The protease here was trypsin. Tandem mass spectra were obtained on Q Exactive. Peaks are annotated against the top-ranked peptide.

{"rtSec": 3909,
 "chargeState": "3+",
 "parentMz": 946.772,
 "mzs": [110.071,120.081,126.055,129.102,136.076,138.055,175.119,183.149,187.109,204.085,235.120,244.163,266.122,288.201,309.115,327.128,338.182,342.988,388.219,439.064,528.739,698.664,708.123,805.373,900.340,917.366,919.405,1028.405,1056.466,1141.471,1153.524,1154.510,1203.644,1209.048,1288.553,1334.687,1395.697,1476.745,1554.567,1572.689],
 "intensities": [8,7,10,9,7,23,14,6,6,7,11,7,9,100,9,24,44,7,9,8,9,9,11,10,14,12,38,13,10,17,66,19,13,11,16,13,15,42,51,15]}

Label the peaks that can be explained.
175.119 [y1+ +R], 288.201 [y2+ +L], 805.373 [y7+], 919.405 [y8+ +N], 1056.466 [y9+ +H], 528.739 [y9++], 1153.524 [y10+ +P], 327.128 [b3+ +[-17.0265]-QSQ], 900.340 [b8+], 1028.405 [b9+ +Q], 1141.471 [b10+ +L], 1288.553 [b11+ +F], 1572.689 [b14+ +LGN], 309.115 [b3-H2O+], 235.120 [internal PH], 266.122 [internal HQ], 110.071 [Imm-H], 120.081 [Imm-F], 136.076 [Imm-Y]

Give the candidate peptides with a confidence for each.
[-17.0265]-QSQYSDAHQLFLGNLPHNASEDDLR, 99%

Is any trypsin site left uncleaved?
Zero missed sites.

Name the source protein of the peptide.
Ras GTPase-activating protein-binding protein 2 (551602, A0A7M7R9S3), residues 434 to 458.